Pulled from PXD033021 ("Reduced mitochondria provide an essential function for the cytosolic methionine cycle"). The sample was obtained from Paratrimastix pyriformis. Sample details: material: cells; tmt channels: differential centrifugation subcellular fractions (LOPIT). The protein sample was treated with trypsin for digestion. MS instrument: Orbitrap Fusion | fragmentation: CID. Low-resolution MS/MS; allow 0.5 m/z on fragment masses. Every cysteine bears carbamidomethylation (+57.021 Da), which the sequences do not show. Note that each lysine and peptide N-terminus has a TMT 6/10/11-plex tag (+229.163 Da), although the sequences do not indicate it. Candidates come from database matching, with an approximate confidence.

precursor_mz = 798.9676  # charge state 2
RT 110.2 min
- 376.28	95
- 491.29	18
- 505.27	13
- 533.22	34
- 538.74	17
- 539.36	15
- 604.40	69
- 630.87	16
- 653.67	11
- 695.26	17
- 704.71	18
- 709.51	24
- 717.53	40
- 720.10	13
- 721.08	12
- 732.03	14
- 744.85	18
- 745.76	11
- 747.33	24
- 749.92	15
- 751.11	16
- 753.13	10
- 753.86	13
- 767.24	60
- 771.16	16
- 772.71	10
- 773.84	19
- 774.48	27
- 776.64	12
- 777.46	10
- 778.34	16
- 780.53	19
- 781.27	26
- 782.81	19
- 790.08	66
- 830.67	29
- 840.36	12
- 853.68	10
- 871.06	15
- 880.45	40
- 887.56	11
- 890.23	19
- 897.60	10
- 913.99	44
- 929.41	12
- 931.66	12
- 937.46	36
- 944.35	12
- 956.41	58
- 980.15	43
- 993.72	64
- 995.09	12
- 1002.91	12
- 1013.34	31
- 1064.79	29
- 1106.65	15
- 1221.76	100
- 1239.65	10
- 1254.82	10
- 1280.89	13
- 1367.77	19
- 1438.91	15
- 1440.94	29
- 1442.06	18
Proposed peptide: SSEAYLLLDK - firm, 99%
Modified residues: only the fixed ones; Mass error: +1.9 ppm; Bond coverage: 7 of 9; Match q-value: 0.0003; Organism: Paratrimastix pyriformis; Measured neutral mass: 1595.921 Da
Annotation:
- 376.28	95 = y1 or a2
- 491.29	18 = y2
- 505.27	13 = a3
- 533.22	34 = b3 or y7++
- 538.74	17 = ?
- 539.36	15 = ?
- 604.40	69 = b4 or y3
- 630.87	16 = ?
- 653.67	11 = ?
- 695.26	17 = ?
- 704.71	18 = ?
- 709.51	24 = ?
- 717.53	40 = y4
- 720.10	13 = ?
- 721.08	12 = ?
- 732.03	14 = ?
- 744.85	18 = ?
- 745.76	11 = ?
- 747.33	24 = ?
- 749.92	15 = ?
- 751.11	16 = ?
- 753.13	10 = ?
- 753.86	13 = ?
- 767.24	60 = b5
- 771.16	16 = ?
- 772.71	10 = ?
- 773.84	19 = ?
- 774.48	27 = ?
- 776.64	12 = ?
- 777.46	10 = ?
- 778.34	16 = ?
- 780.53	19 = ?
- 781.27	26 = ?
- 782.81	19 = ?
- 790.08	66 = precursor-H2O++
- 830.67	29 = y5
- 840.36	12 = ?
- 853.68	10 = ?
- 871.06	15 = ?
- 880.45	40 = b6
- 887.56	11 = ?
- 890.23	19 = ?
- 897.60	10 = ?
- 913.99	44 = ?
- 929.41	12 = ?
- 931.66	12 = ?
- 937.46	36 = ?
- 944.35	12 = ?
- 956.41	58 = ?
- 980.15	43 = ?
- 993.72	64 = y6
- 995.09	12 = ?
- 1002.91	12 = ?
- 1013.34	31 = ?
- 1064.79	29 = y7
- 1106.65	15 = b8
- 1221.76	100 = b9
- 1239.65	10 = ?
- 1254.82	10 = ?
- 1280.89	13 = y9
- 1367.77	19 = ?
- 1438.91	15 = ?
- 1440.94	29 = ?
- 1442.06	18 = ?